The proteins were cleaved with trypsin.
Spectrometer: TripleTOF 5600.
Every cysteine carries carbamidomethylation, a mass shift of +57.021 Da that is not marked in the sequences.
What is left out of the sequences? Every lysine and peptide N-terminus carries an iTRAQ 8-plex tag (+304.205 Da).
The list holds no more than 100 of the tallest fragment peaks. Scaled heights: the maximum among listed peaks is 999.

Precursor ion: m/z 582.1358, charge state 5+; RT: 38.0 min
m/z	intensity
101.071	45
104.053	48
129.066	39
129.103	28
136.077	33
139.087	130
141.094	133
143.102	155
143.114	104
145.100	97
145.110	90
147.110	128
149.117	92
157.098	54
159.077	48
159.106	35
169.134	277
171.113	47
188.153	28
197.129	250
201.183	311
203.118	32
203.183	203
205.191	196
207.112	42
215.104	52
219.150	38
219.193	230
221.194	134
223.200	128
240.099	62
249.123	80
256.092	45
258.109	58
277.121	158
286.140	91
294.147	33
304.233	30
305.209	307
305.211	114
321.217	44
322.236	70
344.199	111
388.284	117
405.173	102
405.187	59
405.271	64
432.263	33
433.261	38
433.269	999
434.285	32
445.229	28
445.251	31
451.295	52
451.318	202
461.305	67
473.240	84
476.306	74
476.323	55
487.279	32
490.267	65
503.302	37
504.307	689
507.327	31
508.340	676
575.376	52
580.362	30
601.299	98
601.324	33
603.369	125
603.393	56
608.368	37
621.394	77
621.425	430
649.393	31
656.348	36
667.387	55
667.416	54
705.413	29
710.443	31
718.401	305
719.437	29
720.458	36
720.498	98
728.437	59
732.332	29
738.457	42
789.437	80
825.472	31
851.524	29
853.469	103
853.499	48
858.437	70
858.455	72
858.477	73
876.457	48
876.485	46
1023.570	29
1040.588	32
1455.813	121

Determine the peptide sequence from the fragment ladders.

Neutral precursor mass: 2905.643 Da, from m/z 582.1358 at charge 5+.

y series (read from the C-terminus; start 19.018, water plus a proton):
y1 451.318: +432.300 = K(+304.21)
y2 508.340: +57.022 = G
y3 621.425: +113.085 = L/I
y4 720.498: +99.073 = V
y5 851.524: +131.026 = M
What is left from the last y ion to MH+: 2055.13 = a gap, left open

Reading the b ions from the N-terminus, with a proton (1.007) as the start:
b1 433.269: +432.262 = Q with the terminal +304.21
b2 504.307: +71.038 = A
b3 603.369: +99.062 = V
b4 718.401: +115.032 = D
b5 789.437: +71.036 = A
b6 876.485: +87.048 = S

The complement of y 851.524 lies 1179.65 from b 876.485: a gap, left open

Combined: QAVDAS(1179.65 Da)MVLGK. These steps give only the mass of each gap. Any L could be I.

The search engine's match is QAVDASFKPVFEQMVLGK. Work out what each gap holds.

1179.65 = FK[iTRAQ8plex]PVFEQ (calculated 1179.659)
Its calculated mass is 2905.650 Da, and the precursor gives 2905.643.

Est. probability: 99%
Fragment matches:
* 101.071 = Imm-Q
* 104.053 = Imm-M
* 159.077 = AS internal
* 169.134 = PV-CO internal
* 171.113 = AV internal
* 197.129 = PV internal
* 215.104 = VD internal
* 240.099 = EQ-H2O internal
* 258.109 = EQ internal
* 286.140 = AVD internal
* 305.211 = cleaved tag
* 344.199 = PVF internal
* 405.173 = FEQ internal
* 405.271 = a1
* 433.269 = b1
* 434.285 = y1-NH3
* 451.318 = y1
* 473.240 = PVFE internal
* 476.306 = a2
* 487.279 = b2-NH3
* 504.307 = b2
* 508.340 = y2
* 575.376 = a3
* 601.299 = PVFEQ internal
* 603.369 = b3
* 621.425 = y3
* 718.401 = b4
* 720.498 = y4
* 728.437 = b8++
* 789.437 = b5
* 825.472 = y17+++
* 851.524 = y5
* 858.455 = b6-H2O
* 876.485 = b6
* 1455.813 = b8